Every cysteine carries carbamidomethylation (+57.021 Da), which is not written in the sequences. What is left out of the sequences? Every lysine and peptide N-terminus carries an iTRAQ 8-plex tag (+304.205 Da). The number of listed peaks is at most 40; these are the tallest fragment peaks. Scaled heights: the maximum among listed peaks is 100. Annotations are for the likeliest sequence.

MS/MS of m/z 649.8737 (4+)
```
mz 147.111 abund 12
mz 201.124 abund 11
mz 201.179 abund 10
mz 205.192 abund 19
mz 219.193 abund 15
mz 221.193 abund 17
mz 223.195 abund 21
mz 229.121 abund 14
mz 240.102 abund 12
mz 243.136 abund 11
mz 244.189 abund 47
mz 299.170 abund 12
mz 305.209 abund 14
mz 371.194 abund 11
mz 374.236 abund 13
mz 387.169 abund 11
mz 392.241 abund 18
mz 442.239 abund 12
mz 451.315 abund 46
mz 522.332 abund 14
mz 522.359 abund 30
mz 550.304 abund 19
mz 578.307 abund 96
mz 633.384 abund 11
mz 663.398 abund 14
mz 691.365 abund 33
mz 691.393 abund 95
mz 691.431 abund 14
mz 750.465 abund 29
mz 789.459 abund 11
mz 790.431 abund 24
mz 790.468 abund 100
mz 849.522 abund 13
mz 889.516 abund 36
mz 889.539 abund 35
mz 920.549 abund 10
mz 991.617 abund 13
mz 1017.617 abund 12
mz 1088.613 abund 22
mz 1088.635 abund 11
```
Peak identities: 451.32 [y1 +K], 522.36 [y2 +A], 750.47 [y4 +VE], 849.52 [y5 +V], 991.62 [y7 +AA], 392.24 [b1 +S], 578.31 [b3 +GE], 691.39 [b4 +L], 790.47 [b5 +V], 889.54 [b6 +V], 1088.64 [b8 +QA], 633.38 [y3-H2O], 550.30 [a3], 663.40 [a4], 243.14 [internal EL], 299.17 [internal VQA], 371.19 [internal LEQ]
Hits: {"SGELVVQALEQFAAVVEAK": "near certain"}
PTMs: only the fixed ones
Theoretical neutral mass: 2595.4733 Da
Mass error: -2.9 ppm
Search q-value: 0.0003
Protein's organism: Felis catus
Observed mass: 2595.466 Da

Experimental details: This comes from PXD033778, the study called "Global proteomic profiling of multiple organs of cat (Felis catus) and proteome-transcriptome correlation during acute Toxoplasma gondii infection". The sample comes from Felis catus. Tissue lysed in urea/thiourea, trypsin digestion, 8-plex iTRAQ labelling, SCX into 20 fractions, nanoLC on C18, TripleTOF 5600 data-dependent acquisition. Sample conditions: time: 7 days post-infection. The protease here was trypsin. The instrument used was TripleTOF 5600.